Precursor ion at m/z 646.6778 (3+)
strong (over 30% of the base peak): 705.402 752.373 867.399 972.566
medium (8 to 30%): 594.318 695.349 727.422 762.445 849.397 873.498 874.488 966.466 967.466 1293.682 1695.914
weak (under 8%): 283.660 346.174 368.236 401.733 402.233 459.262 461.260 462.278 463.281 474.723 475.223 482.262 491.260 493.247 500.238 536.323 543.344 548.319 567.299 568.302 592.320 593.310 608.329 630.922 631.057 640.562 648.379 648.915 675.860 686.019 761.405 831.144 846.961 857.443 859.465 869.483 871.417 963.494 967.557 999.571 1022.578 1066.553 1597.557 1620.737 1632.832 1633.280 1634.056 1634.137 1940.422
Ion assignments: no assignments
Candidates: unassigned

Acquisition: Organism(s): Mus musculus. Recorded for this sample: material: kidney. The peptides come from proteins digested with trypsin. The spectra were recorded on timsTOF Pro. Note that fragments of known charge are reported as if singly charged.